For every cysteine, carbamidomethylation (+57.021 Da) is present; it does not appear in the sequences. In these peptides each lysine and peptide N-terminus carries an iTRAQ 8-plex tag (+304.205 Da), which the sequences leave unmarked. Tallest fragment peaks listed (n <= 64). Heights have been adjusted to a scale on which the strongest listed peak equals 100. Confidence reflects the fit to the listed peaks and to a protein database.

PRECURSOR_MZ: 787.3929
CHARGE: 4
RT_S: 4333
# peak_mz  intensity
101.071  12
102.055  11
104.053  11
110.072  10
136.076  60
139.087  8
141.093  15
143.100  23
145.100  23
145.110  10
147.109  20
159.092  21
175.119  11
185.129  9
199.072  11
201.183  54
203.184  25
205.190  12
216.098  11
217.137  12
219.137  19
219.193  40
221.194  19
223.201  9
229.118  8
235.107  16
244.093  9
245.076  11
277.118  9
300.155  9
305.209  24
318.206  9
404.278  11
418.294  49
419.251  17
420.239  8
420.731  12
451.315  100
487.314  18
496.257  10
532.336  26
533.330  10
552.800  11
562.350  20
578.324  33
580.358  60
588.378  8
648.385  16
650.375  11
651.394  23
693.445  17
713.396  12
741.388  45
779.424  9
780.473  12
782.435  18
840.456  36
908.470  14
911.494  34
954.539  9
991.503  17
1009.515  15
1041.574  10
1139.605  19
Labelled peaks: y1+ (451.315), y2+ (580.358), b1+ (418.294), b2+ (578.324), b3+ (741.388), b4+ (840.456), b5+ (911.494), b7+ (1139.605), y2-H2O+ (562.350), a3+ (713.396), ALD internal (300.155), imm Q (101.071), imm E (102.055), imm M (104.053), imm Y (136.076), tag ion (305.209)
Candidates, best first:
  LCYVALDSEQEM[Oxidation]AM[Oxidation]AASSSSVEK (0.90)
Mods: oxidation on M12 and oxidation on M14
Molecular formula: C117[13C]14H216N32[15N]2O48S3
Mass error: +11.0 ppm
Source protein: Putative beta-actin-like protein 3 (POTEKP, Q9BYX7)
Protein positions: 216-238
Taxon: Homo sapiens
Observed mass: 3145.542 Da

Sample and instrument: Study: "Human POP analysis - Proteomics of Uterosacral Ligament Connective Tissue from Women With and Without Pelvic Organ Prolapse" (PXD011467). Species sampled: Homo sapiens. Cleaved with trypsin. Instrument | Q Exactive.